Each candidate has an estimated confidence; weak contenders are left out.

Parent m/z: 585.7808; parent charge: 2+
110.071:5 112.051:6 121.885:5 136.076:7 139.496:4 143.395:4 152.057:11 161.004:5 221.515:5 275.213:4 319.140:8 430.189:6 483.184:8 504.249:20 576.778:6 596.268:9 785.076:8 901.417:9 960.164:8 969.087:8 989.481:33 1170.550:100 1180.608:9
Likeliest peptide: SEEHLKQHY [99%]
PTMs: none
Molecular formula: C51H75N15O17
Calculated monoisotopic mass: 1169.5465 Da
Precursor error: +0.4 ppm
Explained intensity: 61%
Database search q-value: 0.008
Precursor neutral mass: 1169.547 Da
Residues the ladder does not order: S1-H4, K6-Q7
Annotated peaks: y2 +HY 319.140 | b4 483.184 | b5 +L 596.268 | b8 +KQH 989.481 | parent-H2O++ 576.778 | parent 1170.550 | Imm-H 110.071 | Imm-Y 136.076

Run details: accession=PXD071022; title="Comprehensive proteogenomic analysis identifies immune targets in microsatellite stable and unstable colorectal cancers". Organism of origin: Homo sapiens. The sample: material: primary tumor tissue (sigmoid colon); clinical group: colon adenocarcinoma; extract: HLA class I peptides (W6/32 immunoprecipitation). Measurement was carried out with no protease digestion. MS/MS acquired on Orbitrap Ascend.